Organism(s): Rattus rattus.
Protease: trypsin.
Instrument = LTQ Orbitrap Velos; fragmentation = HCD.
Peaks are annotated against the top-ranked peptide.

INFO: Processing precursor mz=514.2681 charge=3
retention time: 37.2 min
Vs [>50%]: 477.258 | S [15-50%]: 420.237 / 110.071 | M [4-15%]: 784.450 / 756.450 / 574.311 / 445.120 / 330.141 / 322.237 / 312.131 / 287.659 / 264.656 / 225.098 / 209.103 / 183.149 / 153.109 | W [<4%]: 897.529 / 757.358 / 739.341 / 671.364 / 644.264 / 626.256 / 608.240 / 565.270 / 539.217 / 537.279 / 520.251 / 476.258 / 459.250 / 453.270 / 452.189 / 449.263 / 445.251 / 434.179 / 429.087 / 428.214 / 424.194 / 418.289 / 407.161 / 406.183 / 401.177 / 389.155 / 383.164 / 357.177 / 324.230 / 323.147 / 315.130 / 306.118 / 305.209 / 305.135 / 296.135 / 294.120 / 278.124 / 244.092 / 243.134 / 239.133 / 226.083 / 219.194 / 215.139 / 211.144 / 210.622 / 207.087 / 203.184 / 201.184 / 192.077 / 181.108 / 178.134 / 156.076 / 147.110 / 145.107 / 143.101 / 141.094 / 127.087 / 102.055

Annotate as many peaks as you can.
330.141 -> y3 | 401.177 -> y4 | 644.264 -> y6 | 757.358 -> y7 | 420.237 -> b1 | 477.258 -> b2 | 574.311 -> b3 | 671.364 -> b4 | 784.450 -> b5 | 897.529 -> b6 | 312.131 -> y3-H2O | 383.164 -> y4-H2O | 626.256 -> y6-H2O | 739.341 -> y7-H2O | 459.250 -> b2-H2O | 449.263 -> a2 | 756.450 -> a5 | 181.108 -> int(AH-CO) | 183.149 -> int(PL-CO) | 207.087 -> int(HS-H2O) | 209.103 -> int(AH) | 211.144 -> int(PL) | 215.139 -> int(LE-CO) | 225.098 -> int(HS) | 226.083 -> int(EN-H2O) | 243.134 -> int(LE) | 244.092 -> int(EN) | 278.124 -> int(AHS-H2O) | 296.135 -> int(AHS) | 315.130 -> int(ENA) | 323.147 -> int(NAH) | 324.230 -> int(PLL) | 357.177 -> int(LEN) | 428.214 -> int(LENA) | 452.189 -> int(ENAH) | 453.270 -> int(PLLE) | 102.055 -> imm E | 110.071 -> imm H | 305.209 -> tag ion

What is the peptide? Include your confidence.
#1 [+304.2054]-DGPPLLENAHSS [99%]

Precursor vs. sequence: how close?
Error -0.7 ppm vs. calculated m/z 514.2685.

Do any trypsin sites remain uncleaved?
No missed sites.

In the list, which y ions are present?
y3, y4, y6 and y7.

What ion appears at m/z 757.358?
The peak at m/z 757.358 is y7: the last 7 residues (LENAHSS), charge 1+.